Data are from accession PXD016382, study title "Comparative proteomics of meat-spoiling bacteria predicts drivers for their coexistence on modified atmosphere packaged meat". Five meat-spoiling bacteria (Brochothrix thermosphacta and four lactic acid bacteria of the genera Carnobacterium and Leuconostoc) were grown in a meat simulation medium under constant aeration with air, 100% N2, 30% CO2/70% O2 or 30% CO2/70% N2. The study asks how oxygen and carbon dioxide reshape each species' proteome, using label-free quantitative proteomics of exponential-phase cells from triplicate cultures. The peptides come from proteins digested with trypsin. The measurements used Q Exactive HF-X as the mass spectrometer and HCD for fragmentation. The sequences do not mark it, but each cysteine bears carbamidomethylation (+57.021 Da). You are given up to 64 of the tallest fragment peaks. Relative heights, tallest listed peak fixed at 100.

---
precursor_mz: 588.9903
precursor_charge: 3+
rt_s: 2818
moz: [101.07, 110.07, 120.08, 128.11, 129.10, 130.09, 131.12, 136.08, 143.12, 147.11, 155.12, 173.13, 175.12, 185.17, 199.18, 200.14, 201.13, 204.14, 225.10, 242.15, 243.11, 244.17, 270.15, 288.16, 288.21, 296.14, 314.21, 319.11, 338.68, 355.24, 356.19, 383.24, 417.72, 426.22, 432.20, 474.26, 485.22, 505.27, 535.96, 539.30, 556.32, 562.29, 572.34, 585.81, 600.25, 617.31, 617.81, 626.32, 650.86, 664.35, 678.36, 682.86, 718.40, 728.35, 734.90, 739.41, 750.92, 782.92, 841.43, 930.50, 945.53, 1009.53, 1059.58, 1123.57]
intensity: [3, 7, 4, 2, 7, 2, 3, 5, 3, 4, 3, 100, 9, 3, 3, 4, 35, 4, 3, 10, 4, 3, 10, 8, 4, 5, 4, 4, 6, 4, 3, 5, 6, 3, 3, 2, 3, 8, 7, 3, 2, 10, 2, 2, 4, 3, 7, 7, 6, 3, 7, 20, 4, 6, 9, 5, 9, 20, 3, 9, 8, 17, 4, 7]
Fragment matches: a(2) at 173.13 | b(2) at 201.13 | y(11)(2+) at 682.86 | y(13)(2+) at 782.92 | y(8) at 1009.53 | b(3)-H2O at 270.15 | y(9)(2+) at 562.29 | internal-LQ at 242.15 | y(1) at 175.12 | y(13)-CH4SO(2+) at 750.92 | y(8)(2+) at 505.27 | y(8)-CH4SO at 945.53 | b(3) at 288.16 | y(10)(2+) at 626.32 | y(10)-NH3(2+) at 617.81 | y(9) at 1123.57 | y(11)-CH4SO(2+) at 650.86 | y(5) at 728.35 | imm Y at 136.08 | y(12)(2+) at 739.41 | b(4)-H2O at 383.24 | internal-ILQ at 355.24 | internal-QN at 243.11 | internal-LSI at 314.21 | y(4) at 600.25 | y(9)-CH4SO at 1059.58 | imm Q at 101.07 | y(3) at 485.22 | y(10)-H2O(2+) at 617.31 | y(6) at 841.43 | y(5)-CH4SO at 664.35
Hits:
- SLSILQNPAIKDM[Oxidation]YR - very high, 99%
Elemental formula: C77H129N21O24S | Bond coverage: 11 of 14 | Residues whose order the peaks leave open: S1-L2, P8-A9, M13-Y14